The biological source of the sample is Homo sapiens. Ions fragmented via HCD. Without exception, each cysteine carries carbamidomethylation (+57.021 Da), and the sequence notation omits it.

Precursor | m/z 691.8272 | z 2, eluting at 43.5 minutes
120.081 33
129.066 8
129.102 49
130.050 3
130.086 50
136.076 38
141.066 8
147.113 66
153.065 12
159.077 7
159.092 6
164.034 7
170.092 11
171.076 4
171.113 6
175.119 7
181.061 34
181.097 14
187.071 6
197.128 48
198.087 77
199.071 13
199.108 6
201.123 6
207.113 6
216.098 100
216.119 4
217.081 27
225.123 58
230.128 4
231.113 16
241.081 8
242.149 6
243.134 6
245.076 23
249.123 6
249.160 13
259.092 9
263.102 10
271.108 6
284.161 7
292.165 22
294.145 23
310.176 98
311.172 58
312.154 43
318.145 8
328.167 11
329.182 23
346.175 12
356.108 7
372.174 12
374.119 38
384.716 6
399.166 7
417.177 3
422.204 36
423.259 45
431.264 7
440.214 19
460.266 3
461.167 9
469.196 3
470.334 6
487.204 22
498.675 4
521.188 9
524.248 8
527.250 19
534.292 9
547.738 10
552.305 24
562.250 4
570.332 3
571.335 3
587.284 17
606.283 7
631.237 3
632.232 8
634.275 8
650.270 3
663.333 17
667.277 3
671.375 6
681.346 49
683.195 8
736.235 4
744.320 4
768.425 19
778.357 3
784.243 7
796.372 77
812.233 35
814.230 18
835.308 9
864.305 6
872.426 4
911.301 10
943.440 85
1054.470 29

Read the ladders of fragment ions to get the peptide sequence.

Given a precursor m/z of 691.8272 and a charge of 2+, the neutral mass equals 1381.640 Da.

y series, read from the C-terminus, beginning at water plus a proton (19.018):
y1 147.113: +128.095 = K
y2 310.176: +163.063 = Y
y3 423.259: +113.083 = L/I
y4 552.305: +129.046 = E
y5 681.346: +129.041 = E
y6 796.372: +115.026 = D
y7 943.440: +147.068 = F
From the last y ion to the intact peptide (MH+): 439.21 = an unresolved gap

From a start of one proton (1.007), the b ions read from the N-terminal end:
b 225.123: +224.116 = an unresolved gap
b 312.154: +87.031 = S
b 440.214: +128.060 = Q
b 587.284: +147.070 = F

These singly charged ions give only part of the sequence: [224.116 Da]SQFDEELYK. Leu and Ile weigh the same, so both are written L.

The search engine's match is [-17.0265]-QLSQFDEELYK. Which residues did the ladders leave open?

The gap of 224.116 is [-17.0265]-QL, calculated 224.116.
The peptide's calculated mass is 1381.640 Da.

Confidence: 99%
Labelled peaks:
int. SQ: 216.098
y2: 310.176
y7: 943.440
int. SQ-H2O: 198.087
y6: 796.372
y1: 147.113
int. LSQ-H2O: 311.172
b2: 225.123
y1-NH3: 130.086
y1-H2O: 129.102
y5: 681.346
a2: 197.128
y3: 423.259
b3: 312.154
int. DEE: 374.119
imm. Y: 136.076
b4-H2O: 422.204
imm. F: 120.081
y8-NH3: 1054.470
int. DE-CO: 217.081
y4: 552.305
int. DE: 245.076
b3-H2O: 294.145
int. LSQ: 329.182
int. DEEL: 487.204
y2-H2O: 292.165
b4: 440.214
y8-H2O++: 527.250
y5-H2O: 663.333
b5: 587.284
int. EEL: 372.174
int. FD: 263.102
y4-H2O: 534.292
int. FDEE: 521.188
int. EE: 259.092
int. EE-H2O: 241.081
a3: 284.161
int. DEE-H2O: 356.108
int. EL: 243.134
b2-H2O: 207.113
int. LS: 201.123
y6-H2O: 778.357